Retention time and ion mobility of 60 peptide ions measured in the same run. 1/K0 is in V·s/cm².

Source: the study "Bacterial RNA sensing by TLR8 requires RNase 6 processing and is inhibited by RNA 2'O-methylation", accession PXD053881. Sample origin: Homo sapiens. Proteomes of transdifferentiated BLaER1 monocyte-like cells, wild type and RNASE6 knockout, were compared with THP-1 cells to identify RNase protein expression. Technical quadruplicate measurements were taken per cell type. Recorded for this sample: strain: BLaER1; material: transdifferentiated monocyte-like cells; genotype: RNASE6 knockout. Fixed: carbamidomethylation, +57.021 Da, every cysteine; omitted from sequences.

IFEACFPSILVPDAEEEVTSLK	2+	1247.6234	90.1	1.294
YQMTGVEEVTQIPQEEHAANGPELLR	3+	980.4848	71.1	1.011
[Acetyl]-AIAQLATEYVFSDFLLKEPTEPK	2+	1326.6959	95.3	1.461
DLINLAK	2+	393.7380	45.6	0.739
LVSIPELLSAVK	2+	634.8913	87.2	0.930
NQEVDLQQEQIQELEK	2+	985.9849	54.7	1.126
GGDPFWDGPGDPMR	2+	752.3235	66.8	0.956
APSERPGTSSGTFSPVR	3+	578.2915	21.0	0.819
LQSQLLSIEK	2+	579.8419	49.2	0.909
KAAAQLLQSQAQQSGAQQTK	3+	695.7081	18.6	0.879
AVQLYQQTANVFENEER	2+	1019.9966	65.2	1.178
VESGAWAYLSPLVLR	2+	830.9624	87.2	1.078
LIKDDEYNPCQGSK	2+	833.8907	18.4	1.048
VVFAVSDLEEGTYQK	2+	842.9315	67.5	1.073
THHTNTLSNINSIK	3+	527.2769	12.9	0.803
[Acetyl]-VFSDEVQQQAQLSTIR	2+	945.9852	73.6	1.131
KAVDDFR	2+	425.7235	8.0	0.778
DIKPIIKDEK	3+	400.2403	13.1	0.770
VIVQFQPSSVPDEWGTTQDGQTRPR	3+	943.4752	67.2	0.984
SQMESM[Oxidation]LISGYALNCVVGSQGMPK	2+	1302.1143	79.7	1.309
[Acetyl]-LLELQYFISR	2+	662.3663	92.5	0.960
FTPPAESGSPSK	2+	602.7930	15.9	0.885
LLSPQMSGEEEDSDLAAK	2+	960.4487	47.6	1.131
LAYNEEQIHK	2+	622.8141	14.9	0.921
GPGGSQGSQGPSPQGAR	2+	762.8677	7.1	0.975
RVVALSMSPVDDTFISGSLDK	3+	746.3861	75.5	0.909
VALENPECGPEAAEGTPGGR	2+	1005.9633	38.1	1.120
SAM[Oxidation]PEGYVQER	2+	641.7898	16.0	0.932
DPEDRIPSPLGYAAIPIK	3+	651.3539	76.2	0.846
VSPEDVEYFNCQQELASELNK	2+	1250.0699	73.9	1.274
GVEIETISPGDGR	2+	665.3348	54.8	0.966
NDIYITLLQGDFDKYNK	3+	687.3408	79.7	0.888
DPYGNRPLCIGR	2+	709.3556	31.6	0.978
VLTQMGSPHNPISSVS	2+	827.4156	49.4	1.053
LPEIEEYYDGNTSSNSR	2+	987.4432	54.9	1.134
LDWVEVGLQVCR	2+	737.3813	78.1	1.017
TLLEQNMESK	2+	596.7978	26.0	0.922
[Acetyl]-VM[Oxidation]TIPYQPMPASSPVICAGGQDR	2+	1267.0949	74.0	1.306
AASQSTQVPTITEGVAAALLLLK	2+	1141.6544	95.2	1.268
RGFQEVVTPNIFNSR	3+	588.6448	63.3	0.834
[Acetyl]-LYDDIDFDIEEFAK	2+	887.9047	91.2	1.098
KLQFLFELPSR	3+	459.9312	74.6	0.741
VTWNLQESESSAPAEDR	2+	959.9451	47.5	1.135
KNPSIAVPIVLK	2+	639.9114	55.3	0.981
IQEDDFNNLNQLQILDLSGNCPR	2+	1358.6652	84.9	1.347
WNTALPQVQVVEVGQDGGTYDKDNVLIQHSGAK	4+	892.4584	72.1	1.040
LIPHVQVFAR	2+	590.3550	46.8	0.924
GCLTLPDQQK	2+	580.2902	28.2	0.888
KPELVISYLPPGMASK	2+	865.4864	67.7	1.095
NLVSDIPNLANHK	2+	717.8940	54.4	1.026
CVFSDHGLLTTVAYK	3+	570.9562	63.8	0.859
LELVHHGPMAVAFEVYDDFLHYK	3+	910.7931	89.5	1.143
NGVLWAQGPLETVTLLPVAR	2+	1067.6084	90.4	1.210
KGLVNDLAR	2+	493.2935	16.5	0.856
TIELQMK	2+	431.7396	29.5	0.782
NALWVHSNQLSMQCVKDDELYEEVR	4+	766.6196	68.8	0.957
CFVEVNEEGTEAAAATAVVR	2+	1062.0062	65.5	1.185
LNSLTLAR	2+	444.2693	29.0	0.804
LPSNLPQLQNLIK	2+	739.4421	78.6	1.003
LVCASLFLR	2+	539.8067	66.1	0.860